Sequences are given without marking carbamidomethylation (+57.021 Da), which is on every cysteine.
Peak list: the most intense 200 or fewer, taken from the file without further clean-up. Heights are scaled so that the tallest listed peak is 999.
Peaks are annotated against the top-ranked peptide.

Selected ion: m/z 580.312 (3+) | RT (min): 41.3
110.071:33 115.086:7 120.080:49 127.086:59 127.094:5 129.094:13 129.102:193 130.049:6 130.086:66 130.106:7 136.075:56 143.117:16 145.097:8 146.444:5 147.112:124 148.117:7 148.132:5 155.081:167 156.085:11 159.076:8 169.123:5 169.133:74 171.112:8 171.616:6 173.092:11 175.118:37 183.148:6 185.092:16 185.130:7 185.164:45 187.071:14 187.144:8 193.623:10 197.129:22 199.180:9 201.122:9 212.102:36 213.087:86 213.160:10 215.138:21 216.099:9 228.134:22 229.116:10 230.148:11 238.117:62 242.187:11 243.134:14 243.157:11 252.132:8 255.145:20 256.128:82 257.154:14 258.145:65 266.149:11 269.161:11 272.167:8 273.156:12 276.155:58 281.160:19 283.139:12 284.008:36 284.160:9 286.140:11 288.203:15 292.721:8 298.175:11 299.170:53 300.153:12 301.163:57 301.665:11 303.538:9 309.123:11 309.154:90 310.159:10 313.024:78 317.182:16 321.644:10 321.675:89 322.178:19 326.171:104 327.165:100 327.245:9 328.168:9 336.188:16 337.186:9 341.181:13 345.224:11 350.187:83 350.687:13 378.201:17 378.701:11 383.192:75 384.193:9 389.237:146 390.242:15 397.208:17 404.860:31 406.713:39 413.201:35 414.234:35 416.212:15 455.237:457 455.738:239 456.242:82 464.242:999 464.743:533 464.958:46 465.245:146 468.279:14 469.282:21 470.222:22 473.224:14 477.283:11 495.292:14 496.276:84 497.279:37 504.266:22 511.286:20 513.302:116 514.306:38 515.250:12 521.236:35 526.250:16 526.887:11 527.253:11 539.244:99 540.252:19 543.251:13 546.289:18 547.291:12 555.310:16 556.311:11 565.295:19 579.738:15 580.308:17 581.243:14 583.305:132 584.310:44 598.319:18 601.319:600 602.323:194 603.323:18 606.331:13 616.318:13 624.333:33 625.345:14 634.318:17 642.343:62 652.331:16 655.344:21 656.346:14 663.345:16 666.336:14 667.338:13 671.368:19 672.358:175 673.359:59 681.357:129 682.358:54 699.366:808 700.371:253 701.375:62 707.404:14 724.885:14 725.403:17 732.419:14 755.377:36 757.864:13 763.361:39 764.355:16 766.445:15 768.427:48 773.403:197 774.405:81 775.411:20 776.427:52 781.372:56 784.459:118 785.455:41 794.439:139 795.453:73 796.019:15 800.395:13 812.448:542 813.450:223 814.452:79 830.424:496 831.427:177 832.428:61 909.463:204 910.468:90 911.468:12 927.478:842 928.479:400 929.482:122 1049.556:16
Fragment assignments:
ion	m/z
y9^2	464.242
y9	927.478
b7	699.366
y5	601.319
b8	812.448
y9^2 M+1	464.743
y8	830.424
y9-H2O^2	455.237
y9 M+1	928.479
b7 M+1	700.371
y9-H2O^2 M+1	455.738
b8 M+1	813.450
y9-H2O	909.463
y7	773.403
y5 M+1	602.323
y1-H2O	129.102
y8 M+1	831.427
y6	672.358
int. PG	155.081
y3	389.237
y9^2 M+2	465.245
b8-H2O	794.439
y5-H2O	583.305
b7-H2O	681.357
y1	147.112
y9 M+2	929.482
a8	784.459
b5	513.302
int. PVE	326.171
int. PGTA	327.165
int. PGTAPD	539.244
y9-H2O M+1	910.468
b6^2	321.675
int. PD	213.087
b5-NH3	496.276
b7^2	350.187
y9-H2O^2 M+2	456.242
int. PGT	256.128
y7 M+1	774.405
b8 M+2	814.452
int. PVEG	383.192
int. PV-CO	169.133
y1-NH3	130.086
y2-H2O	258.145
int. PGT-H2O	238.117
b6	642.343
b7 M+2	701.375
y8 M+2	832.428
y6 M+1	673.359
int. PG-CO	127.086
y2	276.155
y5^2	301.163
b7-H2O M+1	682.358
b3-H2O	299.170
y5-H2O M+1	584.310
y8-H2O^2	406.713
b5 M+1	514.306
b5-NH3 M+1	497.279
int. SPVE	413.201
b4	414.234
b6-H2O	624.333
int. PV	197.129
y4	504.266
int. LE-CO	215.138
y7 M+2	775.411
b6^2 M+1	322.178
int. PGTAPD M+1	540.252
a7	671.368
y5 M+2	603.323
y7-H2O^2	378.201
b4-NH3	397.208
precursor^3	580.308
b3	317.182
int. GL-CO	143.117
b11-H2O	1049.556
y13^2	663.345
int. SP	185.092
y3 M+1	390.242
b5-H2O	495.292
int. LE	243.134
int. EG	187.071
b5^2	257.154
b7^2 M+1	350.687
b7-H2O^2	341.181
y9-H2O M+2	911.468
b3-NH3	300.153
int. SPV-H2O	266.149
int. TA	173.092
int. PG M+1	156.085
b2	230.148
y5^2 M+1	301.665
int. TSP	286.140
y7-H2O^2 M+1	378.701
int. VE	229.116
int. SPV	284.160
int. PVEG M+1	384.193
int. PGTA M+1	328.168
int. VE-CO	201.122
int. GT	159.076
int. TA-CO	145.097
int. GL	171.112
y1-H2O M+1	130.106
y1 M+1	148.117
Ranking: {"KTSPVEGLPGTAPDLEK": 0.99}
PTMs: none
Chemical formula: C76H127N19O27
Calculated mass: 1737.9149 Da
Backbone bonds with an ion: 15 of 16
From protein: Plasma membrane calcium-transporting ATPase 2 (ATP2B2, Q01814)
Protein positions: 61-77
Organism: Homo sapiens
Observed mass: 1737.914 Da
Order not fixed by the main ion series: K1-T2

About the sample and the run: Origin (species): Homo sapiens. Note that fragmentation was by HCD.